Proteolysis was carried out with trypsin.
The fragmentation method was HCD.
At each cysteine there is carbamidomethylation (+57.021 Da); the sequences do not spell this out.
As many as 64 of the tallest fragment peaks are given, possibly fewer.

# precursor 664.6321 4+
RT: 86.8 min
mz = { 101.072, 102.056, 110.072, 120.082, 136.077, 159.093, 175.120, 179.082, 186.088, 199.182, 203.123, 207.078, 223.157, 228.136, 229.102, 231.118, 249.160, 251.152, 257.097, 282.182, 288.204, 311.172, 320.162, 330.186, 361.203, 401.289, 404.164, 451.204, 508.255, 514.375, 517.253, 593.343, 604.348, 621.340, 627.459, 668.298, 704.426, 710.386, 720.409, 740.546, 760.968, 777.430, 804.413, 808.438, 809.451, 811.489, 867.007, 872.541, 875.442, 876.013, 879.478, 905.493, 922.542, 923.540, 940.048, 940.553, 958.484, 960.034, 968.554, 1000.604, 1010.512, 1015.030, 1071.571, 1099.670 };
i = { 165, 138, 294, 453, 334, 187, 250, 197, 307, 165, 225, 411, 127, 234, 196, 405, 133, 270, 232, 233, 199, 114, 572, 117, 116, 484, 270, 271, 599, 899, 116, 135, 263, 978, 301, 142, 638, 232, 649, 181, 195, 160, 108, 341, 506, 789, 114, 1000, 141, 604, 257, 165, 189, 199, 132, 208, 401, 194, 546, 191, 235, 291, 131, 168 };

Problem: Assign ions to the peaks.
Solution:
175.12	y1 +R
288.20	y2 +L
401.29	y3 +L
514.38	y4 +L
627.46	y5 +L
740.55	y6 +L
704.43	y12 2+
760.97	y13 2+ +L
811.49	y14 2+ +T
876.01	y15 2+ +E
940.05	y16 2+ +Q
968.55	y17 2+ +G
251.15	b2 +HL
508.26	b4 +QE
621.34	b5 +L
311.17	b5 2+
720.41	b6 +V
777.43	b7 +G
905.49	b8 +Q
958.48	b17 2+
1015.03	b18 2+ +L
1071.57	b19 2+ +L
867.01	y15-H2O 2+
960.03	y17-NH3 2+
361.20	b3-H2O
223.16	a2
593.34	a5
186.09	int. GQ
101.07	immonium Q
102.06	immonium E
110.07	immonium H
940.55	y16 2+ M+1

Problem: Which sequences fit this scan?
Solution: HLQELVGQETLPRDSPDLLLLLR
Estimated probability: 0.99
Other possibilities: none in contention